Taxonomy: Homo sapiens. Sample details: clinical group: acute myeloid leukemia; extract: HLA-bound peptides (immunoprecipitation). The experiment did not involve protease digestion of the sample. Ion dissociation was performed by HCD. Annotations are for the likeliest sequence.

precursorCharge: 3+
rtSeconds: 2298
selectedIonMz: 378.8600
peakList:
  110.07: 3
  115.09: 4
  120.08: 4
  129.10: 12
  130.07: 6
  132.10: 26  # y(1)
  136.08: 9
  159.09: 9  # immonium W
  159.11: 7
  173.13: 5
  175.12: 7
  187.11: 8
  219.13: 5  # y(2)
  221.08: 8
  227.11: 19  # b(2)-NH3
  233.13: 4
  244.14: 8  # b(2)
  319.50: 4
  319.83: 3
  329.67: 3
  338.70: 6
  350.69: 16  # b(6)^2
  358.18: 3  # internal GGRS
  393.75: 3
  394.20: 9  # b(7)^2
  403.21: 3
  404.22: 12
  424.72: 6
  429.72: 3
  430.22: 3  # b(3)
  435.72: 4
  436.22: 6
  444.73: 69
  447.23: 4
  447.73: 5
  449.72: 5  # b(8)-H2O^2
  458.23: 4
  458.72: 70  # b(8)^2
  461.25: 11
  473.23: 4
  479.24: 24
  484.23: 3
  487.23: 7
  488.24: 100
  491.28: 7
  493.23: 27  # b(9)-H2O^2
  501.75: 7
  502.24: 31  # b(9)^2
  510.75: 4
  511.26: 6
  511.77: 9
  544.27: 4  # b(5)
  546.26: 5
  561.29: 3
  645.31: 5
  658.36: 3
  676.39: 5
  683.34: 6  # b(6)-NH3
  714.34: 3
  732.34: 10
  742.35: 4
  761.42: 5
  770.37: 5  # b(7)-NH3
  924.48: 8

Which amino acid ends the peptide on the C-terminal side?
That is leucine or isoleucine (L/I).

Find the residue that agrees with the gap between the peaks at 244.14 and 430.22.
The two peaks differ by 186.08; this matches tryptophan (W), residue mass 186.08.

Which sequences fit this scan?
SRWGGRSESI
Certainty: near certain

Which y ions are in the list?
y1 and y2.